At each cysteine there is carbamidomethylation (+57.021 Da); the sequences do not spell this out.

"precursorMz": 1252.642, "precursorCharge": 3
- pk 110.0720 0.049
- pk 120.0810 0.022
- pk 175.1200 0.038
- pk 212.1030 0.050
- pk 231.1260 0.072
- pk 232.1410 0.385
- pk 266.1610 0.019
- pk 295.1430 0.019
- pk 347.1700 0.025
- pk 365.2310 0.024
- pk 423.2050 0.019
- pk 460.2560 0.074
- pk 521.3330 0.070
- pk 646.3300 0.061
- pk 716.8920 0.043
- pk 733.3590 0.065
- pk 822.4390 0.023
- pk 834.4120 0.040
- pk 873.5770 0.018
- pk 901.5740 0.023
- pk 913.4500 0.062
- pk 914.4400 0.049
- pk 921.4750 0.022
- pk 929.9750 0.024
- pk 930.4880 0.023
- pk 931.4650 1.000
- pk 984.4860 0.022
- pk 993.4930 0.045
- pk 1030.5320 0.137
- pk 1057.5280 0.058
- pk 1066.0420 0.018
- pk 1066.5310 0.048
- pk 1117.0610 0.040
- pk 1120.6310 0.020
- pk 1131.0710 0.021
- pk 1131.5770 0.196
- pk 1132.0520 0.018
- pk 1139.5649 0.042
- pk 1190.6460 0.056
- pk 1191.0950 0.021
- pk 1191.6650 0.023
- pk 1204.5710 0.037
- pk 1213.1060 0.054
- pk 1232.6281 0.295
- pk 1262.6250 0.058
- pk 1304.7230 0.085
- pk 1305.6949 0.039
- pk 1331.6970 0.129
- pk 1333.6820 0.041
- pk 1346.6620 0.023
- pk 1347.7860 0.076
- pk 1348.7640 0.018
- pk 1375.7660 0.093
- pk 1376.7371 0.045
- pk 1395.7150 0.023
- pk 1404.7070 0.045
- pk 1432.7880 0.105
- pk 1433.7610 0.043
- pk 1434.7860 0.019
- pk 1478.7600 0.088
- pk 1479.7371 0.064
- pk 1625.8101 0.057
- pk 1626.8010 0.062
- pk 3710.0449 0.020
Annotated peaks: 175.12 -> y1 +R, 232.14 -> y2 +G, 347.17 -> y3 +D, 460.26 -> y4 +L, 646.33 -> y5 +W, 733.36 -> y6 +S, 834.41 -> y7 +T, 931.47 -> y8 +P, 1030.53 -> y9 +V, 1131.58 -> y10 +T, 1232.63 -> y11 +T, 1331.70 -> y12 +V, 1478.76 -> y13 +F, 1625.81 -> y14 +F, 1191.10 -> y22^2, 266.16 -> b2 +KH, 365.23 -> b3 +V, 521.33 -> b4 +R, 901.57 -> b8, 1304.72 -> b12, 1375.77 -> b13 +A, 1432.79 -> b14 +G, 716.89 -> b14^2, 822.44 -> b16^2 +PN, 929.98 -> b18^2 +TN, 1066.04 -> b21^2 +GSQ, 1139.56 -> b22^2 +F, 1213.11 -> b23^2 +F, 1262.63 -> b24^2 +V, 913.45 -> y8-H2O, 914.44 -> y8-NH3, 921.48 -> b18-NH3^2, 993.49 -> b20-NH3^2, 1057.53 -> b21-NH3^2, 1131.07 -> b22-NH3^2, 1404.71 -> b27-NH3^2, 873.58 -> a8, 212.10 -> PN internal, 295.14 -> FF internal, 423.21 -> QFF internal, 110.07 -> imm(H), 120.08 -> imm(F), 1626.80 -> y14 13C
Sequence: KHVRPGLLSMANAGPNTNGSQFFVTTVPTSWLDGR (high)
Calculated mass: 3754.9002 Da
Cleavages seen: 23 of 34
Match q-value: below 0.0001
Protein: Peptidyl-prolyl cis-trans isomerase, mitochondrial (csr-1, P10255)
Position in protein: 146-180
Protein's organism: Neurospora crassa
Residues whose order the peaks leave open: K1-H2, P5-L8, S9-N12, P15-N16, T17-N18, G19-Q21

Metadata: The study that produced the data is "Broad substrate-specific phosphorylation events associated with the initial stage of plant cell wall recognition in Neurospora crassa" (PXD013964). Organism of origin: Neurospora crassa. Experimental condition: strain: FGSC 2489; genotype: wild type; medium: Vogel's salts, pre-grown on 2% sucrose; treatment: cellobiose; dose: 0.5%; time: 2 minute. Proteins were cut into peptides with trypsin. Instrument: Q Exactive.